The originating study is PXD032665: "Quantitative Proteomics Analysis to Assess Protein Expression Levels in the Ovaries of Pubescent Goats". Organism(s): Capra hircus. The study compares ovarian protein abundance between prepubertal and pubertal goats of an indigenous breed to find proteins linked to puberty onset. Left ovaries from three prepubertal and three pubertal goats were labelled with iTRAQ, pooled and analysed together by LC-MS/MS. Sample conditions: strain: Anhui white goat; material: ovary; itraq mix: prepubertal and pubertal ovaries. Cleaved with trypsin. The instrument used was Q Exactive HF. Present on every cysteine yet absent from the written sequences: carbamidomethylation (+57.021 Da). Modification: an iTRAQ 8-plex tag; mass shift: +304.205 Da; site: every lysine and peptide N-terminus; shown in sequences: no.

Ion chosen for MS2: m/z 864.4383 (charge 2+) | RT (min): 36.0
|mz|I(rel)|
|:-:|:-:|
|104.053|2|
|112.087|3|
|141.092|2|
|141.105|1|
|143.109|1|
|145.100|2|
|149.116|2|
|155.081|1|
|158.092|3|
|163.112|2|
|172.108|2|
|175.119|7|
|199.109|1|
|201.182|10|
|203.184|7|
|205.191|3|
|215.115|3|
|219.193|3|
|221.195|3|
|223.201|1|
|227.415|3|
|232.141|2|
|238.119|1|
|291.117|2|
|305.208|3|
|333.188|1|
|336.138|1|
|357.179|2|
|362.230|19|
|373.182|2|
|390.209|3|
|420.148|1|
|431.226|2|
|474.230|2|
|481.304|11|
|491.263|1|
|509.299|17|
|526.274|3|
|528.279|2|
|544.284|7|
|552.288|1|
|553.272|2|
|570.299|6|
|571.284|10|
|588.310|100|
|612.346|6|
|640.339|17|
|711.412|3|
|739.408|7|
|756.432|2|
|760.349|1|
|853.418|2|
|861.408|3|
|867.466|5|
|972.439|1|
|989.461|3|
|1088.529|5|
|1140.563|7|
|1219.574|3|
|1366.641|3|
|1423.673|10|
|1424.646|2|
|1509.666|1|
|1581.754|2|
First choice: GFMVQTGDPTGTGR 99%
Modifications: only the fixed ones
Chemical formula: C66[13C]7H118N21[15N]O24S
Theoretical neutral mass: 1726.8615 Da
Precursor mass error: +0.3 ppm
Explained intensity: 75%
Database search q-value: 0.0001
Measured neutral mass: 1726.862 Da
Order not shown by the fragments: G7-D8
Labelled peaks:
  104.053 Imm-M
  112.087 Imm-R-NH3
  158.092 y1-NH3
  175.119 y1
  199.109 PT internal
  215.115 y2-NH3
  232.141 y2
  333.188 y3
  357.179 PTGT internal
  362.230 b1
  373.182 y4-NH3
  390.209 y4
  474.230 y5-NH3
  481.304 a2
  491.263 y5
  509.299 b2
  570.299 y6-H2O
  571.284 y6-NH3
  588.310 y6
  612.346 a3
  640.339 b3
  711.412 a4
  739.408 b4
  760.349 y8
  861.408 y9
  867.466 b5
  972.439 y10-NH3
  989.461 y10
  1088.529 y11
  1140.563 b8
  1219.574 y12
  1366.641 y13